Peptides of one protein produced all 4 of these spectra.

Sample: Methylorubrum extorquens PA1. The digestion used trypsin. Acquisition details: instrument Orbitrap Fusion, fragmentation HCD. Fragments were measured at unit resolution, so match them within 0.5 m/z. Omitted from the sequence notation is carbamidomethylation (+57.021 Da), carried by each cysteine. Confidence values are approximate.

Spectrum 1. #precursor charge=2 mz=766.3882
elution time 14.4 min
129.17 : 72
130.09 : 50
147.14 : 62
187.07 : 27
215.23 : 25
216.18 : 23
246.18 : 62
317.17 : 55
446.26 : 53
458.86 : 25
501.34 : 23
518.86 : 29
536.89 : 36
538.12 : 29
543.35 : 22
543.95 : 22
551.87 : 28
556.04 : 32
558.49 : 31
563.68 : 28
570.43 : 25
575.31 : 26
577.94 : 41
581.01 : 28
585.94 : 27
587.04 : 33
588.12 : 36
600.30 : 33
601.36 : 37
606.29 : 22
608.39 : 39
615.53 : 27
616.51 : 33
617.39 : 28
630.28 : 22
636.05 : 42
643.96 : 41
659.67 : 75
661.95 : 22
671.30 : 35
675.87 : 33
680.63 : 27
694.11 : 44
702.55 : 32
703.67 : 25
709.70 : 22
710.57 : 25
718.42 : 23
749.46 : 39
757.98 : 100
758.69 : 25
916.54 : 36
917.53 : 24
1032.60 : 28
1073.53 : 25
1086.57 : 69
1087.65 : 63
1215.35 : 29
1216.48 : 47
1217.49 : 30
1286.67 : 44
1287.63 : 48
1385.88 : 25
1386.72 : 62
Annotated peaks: 147.14 [y1 +K] | 246.18 [y2 +V] | 317.17 [y3 +A] | 446.26 [y4 +E] | 916.54 [y8] | 458.86 [y8²⁺] | 551.87 [y10²⁺ +AD] | 659.67 [y12²⁺ +SQ] | 215.23 [b2 +LT] | 501.34 [b5 +SQA] | 1086.57 [b10] | 543.95 [b10²⁺] | 608.39 [b11²⁺ +E] | 1286.67 [b12 +A] | 643.96 [b12²⁺] | 129.17 [y1-H2O] | 543.35 [y5-H2O] | 187.07 [a2] | 917.53 [y8+i]
Candidate peptides:
1) LTSQADARQDEAVK | near certain, 99%

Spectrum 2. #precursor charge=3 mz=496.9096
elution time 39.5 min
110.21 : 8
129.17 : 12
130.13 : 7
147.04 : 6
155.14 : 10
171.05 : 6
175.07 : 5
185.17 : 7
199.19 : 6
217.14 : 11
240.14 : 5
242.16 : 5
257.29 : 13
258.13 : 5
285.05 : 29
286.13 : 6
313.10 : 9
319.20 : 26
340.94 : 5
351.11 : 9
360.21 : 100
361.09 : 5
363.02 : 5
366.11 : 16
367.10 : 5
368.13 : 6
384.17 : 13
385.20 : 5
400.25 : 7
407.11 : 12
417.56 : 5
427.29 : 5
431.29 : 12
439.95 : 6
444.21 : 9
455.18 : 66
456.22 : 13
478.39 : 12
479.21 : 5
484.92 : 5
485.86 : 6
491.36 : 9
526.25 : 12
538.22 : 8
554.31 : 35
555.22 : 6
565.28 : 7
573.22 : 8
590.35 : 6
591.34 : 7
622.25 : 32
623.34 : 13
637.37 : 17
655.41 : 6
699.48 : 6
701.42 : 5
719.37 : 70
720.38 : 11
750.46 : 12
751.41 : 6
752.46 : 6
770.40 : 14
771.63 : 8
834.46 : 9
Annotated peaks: 147.04 [y1 +K] | 407.11 [y3 +ME] | 565.28 [y5 +SA] | 622.25 [y6 +G] | 719.37 [y7 +P] | 360.21 [y7²⁺] | 834.46 [y8 +D] | 417.56 [y8²⁺] | 285.05 [b2 +HF] | 384.17 [b3 +V] | 455.18 [b4 +A] | 554.31 [b5 +V] | 655.41 [b6 +T] | 770.40 [b7 +D] | 129.17 [y1-H2O] | 351.11 [y7-H2O²⁺] | 366.11 [b3-H2O] | 637.37 [b6-H2O] | 526.25 [a5] | 367.10 [b3-H2O+i] | 385.20 [b3+i] | 456.22 [b4+i] | 555.22 [b5+i] | 623.34 [y6+i] | 720.38 [y7+i]
Candidate peptides:
1) HFVAVTDPGSAMEK | near certain, 99%

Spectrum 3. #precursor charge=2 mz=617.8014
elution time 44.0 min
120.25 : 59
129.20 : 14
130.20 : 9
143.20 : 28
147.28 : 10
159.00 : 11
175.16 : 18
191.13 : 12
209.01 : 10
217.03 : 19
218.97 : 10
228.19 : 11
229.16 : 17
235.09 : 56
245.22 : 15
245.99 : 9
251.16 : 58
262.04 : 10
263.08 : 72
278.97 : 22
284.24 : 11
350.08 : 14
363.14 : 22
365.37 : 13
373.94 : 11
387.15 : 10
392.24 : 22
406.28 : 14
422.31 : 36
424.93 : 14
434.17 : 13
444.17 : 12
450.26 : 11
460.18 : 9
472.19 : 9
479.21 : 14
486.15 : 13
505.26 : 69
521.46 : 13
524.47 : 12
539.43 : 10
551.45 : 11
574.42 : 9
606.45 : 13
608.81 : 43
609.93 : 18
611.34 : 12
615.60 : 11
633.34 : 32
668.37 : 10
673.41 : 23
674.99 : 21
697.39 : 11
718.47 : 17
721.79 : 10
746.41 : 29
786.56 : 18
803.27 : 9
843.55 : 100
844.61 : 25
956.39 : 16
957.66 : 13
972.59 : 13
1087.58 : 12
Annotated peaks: 262.04 [y2 +DK] | 363.14 [y3 +T] | 434.17 [y4 +A] | 505.26 [y5 +A] | 633.34 [y6 +Q] | 746.41 [y7 +L] | 843.55 [y8 +P] | 422.31 [y8²⁺] | 972.59 [y9 +E] | 1087.58 [y10 +D] | 263.08 [b2 +FD] | 392.24 [b3 +E] | 129.20 [y1-H2O] | 956.39 [b9-NH3] | 235.09 [a2] | 608.81 [precursor-H2O²⁺] | 844.61 [y8+i]
Candidate peptides:
1) FDEPLQAATDK | near certain, 99%

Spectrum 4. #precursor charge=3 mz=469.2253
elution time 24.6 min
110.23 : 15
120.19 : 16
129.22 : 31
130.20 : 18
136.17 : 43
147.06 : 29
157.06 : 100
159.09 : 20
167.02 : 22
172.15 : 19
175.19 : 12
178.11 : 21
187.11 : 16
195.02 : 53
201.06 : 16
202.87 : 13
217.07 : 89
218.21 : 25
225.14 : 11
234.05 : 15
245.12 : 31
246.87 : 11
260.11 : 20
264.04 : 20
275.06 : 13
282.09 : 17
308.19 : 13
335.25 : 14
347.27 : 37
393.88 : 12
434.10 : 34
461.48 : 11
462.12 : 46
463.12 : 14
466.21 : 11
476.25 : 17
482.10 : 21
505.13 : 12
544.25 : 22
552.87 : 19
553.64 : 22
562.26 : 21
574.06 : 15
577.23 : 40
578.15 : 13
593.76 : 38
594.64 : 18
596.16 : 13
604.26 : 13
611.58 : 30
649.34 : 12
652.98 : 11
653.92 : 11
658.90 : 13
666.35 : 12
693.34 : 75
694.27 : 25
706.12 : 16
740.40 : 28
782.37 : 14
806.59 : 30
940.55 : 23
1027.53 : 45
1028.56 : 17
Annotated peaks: 147.06 [y1 +K] | 260.11 [y2 +L] | 347.27 [y3 +S] | 462.12 [y4 +D] | 577.23 [y5 +D] | 740.40 [y6 +Y] | 940.55 [y8 +AE] | 1027.53 [y9 +S] | 611.58 [y11²⁺ +GH] | 466.21 [b5] | 666.35 [b7 +AE] | 129.22 [y1-H2O] | 157.06 [a2] | 574.06 [b11²⁺ or y10-H2O²⁺] | 110.23 [imm(H)] | 136.17 [imm(Y)] | 463.12 [y4+i] | 578.15 [y5+i] | 1028.56 [y9+i]
Candidate peptides:
1) AIGHSAEYDDSLK | near certain, 99%

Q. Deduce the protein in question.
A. Transaldolase (tal, A0AAX3WE21).

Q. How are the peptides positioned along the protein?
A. AIGHSAEYDDSLK (52-64), FDEPLQAATDK (377-387), HFVAVTDPGSAMEK (537-550), LTSQADARQDEAVK (688-701).

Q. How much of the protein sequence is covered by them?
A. The covered part amounts to 52 of 941 residues (6%).